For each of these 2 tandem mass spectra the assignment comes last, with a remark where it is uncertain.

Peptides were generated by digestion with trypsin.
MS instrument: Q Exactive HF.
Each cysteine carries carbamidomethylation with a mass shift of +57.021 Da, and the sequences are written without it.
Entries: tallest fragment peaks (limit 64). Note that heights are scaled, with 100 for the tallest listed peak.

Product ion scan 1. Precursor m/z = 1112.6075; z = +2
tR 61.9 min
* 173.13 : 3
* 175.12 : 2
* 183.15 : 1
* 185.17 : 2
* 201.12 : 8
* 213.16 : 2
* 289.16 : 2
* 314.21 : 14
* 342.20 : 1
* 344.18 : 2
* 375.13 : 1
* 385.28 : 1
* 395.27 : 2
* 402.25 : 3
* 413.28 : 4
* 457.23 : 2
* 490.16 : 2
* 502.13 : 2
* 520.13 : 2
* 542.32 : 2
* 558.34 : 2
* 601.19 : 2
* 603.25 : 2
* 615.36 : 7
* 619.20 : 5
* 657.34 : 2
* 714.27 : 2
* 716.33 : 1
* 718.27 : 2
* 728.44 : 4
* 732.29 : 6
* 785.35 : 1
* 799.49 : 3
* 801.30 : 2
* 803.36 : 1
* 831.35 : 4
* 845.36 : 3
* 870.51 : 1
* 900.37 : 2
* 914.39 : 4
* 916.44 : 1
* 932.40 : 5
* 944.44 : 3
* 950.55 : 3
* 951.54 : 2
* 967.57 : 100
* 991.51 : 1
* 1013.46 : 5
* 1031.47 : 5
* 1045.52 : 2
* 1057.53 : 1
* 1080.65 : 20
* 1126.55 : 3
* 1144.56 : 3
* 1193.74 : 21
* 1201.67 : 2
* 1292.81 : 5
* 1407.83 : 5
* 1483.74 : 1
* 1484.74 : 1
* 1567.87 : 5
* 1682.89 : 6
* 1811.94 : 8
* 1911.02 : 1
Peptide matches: {"SILVEDCDIVLPAALGGVINR": 0.70, "none of these": 0.30}
Explained peaks: y(10) at 967.57 | y(11) at 1080.65 | b(3) at 314.21 | b(2) at 201.12 | y(17) at 1811.94 | y(6) at 615.36 | y(16) at 1682.89 | y(13) at 1292.81 | b(8) at 932.40 | y(15) at 1567.87 | y(14) at 1407.83 | b(4) at 413.28 | y(7) at 728.44 | b(8)-H2O at 914.39 | b(10) at 1144.56 | b(10)-H2O at 1126.55 | y(3) at 402.25 | a(2) at 173.13 | int. EDCD at 520.13 | y(1) at 175.12 | int. LV-CO at 185.17 | int. LV at 213.16 | y(2) at 289.16 | int. LVED at 457.23 | y(5) at 558.34 | b(5) at 542.32 | b(4)-H2O at 395.27 | b(6) at 657.34 | a(4) at 385.28 | int. LVE at 342.20

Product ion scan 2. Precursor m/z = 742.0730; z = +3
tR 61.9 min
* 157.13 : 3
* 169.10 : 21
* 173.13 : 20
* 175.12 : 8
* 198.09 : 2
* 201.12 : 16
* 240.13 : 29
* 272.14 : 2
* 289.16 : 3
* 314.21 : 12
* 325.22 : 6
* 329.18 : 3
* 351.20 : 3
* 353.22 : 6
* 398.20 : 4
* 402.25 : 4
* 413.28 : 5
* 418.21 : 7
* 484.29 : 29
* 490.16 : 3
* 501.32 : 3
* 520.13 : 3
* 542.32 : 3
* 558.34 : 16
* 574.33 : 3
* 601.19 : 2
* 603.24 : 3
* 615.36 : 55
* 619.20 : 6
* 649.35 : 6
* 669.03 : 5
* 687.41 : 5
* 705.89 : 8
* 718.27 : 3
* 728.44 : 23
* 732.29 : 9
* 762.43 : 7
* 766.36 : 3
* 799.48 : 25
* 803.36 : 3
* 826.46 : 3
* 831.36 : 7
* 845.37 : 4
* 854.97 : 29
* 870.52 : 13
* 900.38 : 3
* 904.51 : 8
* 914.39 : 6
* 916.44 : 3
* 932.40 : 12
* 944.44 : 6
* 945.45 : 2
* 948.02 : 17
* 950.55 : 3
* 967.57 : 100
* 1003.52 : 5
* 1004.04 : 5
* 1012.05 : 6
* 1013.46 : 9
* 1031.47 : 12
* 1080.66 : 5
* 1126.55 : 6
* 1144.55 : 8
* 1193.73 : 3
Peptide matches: {"SILVEDCDILVPAALGGVINR": 0.55, "SILVEDCDIVLPAALGGVINR": 0.45}
Explained peaks, assuming the first: y(10) at 967.57 | y(6) at 615.36 | int. PAA at 240.13 | y(10)^2+ at 484.29 | y(8) at 799.48 | y(7) at 728.44 | int. PA at 169.10 | a(2) at 173.13 | b(2) at 201.12 | y(5) at 558.34 | y(9) at 870.52 | b(3) at 314.21 | b(8) at 932.40 | y(1) at 175.12 | int. PAAL at 353.22 | b(8)-H2O at 914.39 | b(4) at 413.28 | y(3) at 402.25 | y(10)-NH3 at 950.55 | int. EDCD at 520.13 | b(5) at 542.32 | y(4) at 501.32 | y(2) at 289.16 | y(2)-NH3 at 272.14